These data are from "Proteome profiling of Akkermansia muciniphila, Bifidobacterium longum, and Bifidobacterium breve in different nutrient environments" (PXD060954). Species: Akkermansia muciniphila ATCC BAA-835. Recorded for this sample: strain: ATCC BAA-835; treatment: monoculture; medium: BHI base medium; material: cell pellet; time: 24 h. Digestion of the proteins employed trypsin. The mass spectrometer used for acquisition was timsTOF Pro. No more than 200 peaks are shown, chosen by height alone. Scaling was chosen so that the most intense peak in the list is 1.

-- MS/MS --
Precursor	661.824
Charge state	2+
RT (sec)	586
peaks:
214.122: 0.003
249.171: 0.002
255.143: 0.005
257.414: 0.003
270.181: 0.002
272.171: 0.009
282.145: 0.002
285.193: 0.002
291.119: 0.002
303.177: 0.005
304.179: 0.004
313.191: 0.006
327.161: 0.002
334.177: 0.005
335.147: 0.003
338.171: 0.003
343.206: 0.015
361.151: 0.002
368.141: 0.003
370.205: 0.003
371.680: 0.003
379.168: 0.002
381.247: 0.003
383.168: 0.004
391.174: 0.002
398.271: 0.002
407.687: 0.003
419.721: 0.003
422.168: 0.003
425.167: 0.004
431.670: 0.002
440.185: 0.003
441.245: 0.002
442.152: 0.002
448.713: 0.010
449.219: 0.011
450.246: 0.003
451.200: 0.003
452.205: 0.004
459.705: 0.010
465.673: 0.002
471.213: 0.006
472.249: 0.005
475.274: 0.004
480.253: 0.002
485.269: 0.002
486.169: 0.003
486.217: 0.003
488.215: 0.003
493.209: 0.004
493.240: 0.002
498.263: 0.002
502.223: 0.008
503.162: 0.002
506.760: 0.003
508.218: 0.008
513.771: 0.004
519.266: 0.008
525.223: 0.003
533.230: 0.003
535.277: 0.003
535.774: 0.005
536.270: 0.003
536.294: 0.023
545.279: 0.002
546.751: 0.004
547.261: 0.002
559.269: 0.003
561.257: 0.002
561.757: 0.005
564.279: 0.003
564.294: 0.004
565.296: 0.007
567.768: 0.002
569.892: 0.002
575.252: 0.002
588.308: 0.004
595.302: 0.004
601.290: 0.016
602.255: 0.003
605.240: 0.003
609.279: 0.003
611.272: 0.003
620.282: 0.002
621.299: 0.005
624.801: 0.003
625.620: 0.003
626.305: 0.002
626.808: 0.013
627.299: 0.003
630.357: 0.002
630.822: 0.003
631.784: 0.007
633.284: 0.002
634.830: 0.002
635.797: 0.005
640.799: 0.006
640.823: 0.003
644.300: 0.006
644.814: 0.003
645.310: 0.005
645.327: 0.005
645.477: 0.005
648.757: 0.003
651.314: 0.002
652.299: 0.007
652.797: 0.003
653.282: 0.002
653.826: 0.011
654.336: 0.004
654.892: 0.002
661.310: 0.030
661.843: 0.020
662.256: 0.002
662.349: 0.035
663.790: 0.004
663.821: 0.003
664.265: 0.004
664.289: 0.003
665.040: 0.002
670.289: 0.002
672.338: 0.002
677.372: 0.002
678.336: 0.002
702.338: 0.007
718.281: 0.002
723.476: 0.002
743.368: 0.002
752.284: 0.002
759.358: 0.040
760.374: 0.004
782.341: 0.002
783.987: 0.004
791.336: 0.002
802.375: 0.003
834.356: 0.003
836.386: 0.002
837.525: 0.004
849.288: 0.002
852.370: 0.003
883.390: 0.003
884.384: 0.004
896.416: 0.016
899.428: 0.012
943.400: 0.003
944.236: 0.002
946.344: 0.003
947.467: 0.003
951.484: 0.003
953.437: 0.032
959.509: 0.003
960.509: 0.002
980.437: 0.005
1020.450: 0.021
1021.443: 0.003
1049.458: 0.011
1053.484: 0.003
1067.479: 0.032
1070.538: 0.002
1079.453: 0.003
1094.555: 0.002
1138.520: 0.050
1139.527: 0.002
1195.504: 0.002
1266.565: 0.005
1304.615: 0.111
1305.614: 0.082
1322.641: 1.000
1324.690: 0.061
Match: ALANGHGTEEAPR
Est. probability: 0.90
Elemental formula: C54H87N19O20
Monoisotopic mass: 1321.6375 Da
Share of listed intensity explained: 59%
Backbone bonds with an ion: 11 of 12
Taxon: Akkermansia muciniphila
Observed mass: 1321.633 Da
Specificity: one end was not made by the enzyme
Order taken from the database: P12-R13
Fragment ions:
m/z 272.17: y2
m/z 343.21: y3
m/z 472.25: y4
m/z 601.29: y5
m/z 702.34: y6
m/z 759.36: y7
m/z 896.42: y8
m/z 448.71: y8^2
m/z 953.44: y9
m/z 1067.48: y10
m/z 1138.52: y11
m/z 626.31: y12^2
m/z 370.21: b4
m/z 980.44: b10
m/z 255.14: y2-NH3
m/z 547.26: b6-NH3
m/z 1322.64: precursor
m/z 449.22: y8^2 isotope
m/z 1139.53: y11 isotope